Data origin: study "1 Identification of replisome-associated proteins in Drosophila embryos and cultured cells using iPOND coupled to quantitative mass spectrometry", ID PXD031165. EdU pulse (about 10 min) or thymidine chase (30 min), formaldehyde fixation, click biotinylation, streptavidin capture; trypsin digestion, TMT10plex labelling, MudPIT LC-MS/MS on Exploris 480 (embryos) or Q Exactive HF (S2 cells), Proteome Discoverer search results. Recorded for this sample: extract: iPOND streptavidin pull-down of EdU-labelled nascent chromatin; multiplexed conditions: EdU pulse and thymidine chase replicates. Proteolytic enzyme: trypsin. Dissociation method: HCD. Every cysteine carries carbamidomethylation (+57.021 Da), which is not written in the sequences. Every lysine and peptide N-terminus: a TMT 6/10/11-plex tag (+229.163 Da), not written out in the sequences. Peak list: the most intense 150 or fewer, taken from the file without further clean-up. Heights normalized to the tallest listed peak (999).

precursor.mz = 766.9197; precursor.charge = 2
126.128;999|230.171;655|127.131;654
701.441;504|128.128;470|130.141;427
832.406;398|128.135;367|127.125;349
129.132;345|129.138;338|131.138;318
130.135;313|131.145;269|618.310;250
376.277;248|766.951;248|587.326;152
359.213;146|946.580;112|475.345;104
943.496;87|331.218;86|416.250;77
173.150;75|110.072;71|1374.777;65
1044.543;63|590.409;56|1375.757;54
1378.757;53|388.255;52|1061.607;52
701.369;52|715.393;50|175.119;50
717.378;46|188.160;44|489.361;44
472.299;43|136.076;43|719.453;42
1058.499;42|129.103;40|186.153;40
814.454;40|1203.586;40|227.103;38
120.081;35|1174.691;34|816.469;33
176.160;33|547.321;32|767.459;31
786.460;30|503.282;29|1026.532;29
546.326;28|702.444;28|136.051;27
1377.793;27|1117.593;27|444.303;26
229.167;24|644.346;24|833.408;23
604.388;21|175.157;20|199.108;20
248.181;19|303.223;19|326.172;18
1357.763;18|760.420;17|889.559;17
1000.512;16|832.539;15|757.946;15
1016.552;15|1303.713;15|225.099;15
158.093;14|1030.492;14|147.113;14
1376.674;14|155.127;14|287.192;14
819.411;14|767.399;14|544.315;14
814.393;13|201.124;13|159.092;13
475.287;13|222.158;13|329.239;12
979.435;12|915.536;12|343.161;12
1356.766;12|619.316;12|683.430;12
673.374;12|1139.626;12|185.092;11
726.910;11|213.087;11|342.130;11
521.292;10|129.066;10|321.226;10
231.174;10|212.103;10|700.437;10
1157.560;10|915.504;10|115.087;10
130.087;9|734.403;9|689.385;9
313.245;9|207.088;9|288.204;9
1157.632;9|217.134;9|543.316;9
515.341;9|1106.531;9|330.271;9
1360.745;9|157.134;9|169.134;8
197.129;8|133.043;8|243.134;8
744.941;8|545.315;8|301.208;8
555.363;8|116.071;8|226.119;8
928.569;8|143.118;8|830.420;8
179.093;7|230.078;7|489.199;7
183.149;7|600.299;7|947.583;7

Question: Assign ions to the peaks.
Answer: 376.277 -> y1 | 475.345 -> y2 | 604.388 -> y3 | 701.441 -> y4 | 816.469 -> y5 | 915.536 -> y6 | 1117.593 -> y8 | 416.250 -> b1 | 503.282 -> b2 | 618.310 -> b3 | 717.378 -> b4 | 832.406 -> b5 | 1058.499 -> b7 | 1157.560 -> b8 | 683.430 -> y4-H2O | 600.299 -> b3-H2O | 814.393 -> b5-H2O | 388.255 -> a1 | 475.287 -> a2 | 689.385 -> a4 | 326.172 -> int. PEV | 342.130 -> int. DPE | 159.092 -> W immonium | 230.171 -> whole tag | 126.128 -> reporter ion | 127.125 -> reporter ion | 127.131 -> reporter ion | 128.128 -> reporter ion | 128.135 -> reporter ion | 129.132 -> reporter ion | 129.138 -> reporter ion | 130.135 -> reporter ion | 130.141 -> reporter ion | 131.138 -> reporter ion | 131.145 -> reporter ion | 231.174 -> whole tag 13C | 619.316 -> b3 13C | 702.444 -> y4 13C | 833.408 -> b5 13C

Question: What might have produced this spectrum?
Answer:
- WSDVDPEVK - almost certain, 99%

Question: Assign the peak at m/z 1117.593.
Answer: Peak at m/z 1117.593, assigned y8: the last 8 residues (SDVDPEVK), charge 1+.

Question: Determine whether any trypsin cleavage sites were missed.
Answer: Missed sites: 0.

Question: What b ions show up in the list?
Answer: b1, b2, b3, b4, b5, b7 and b8.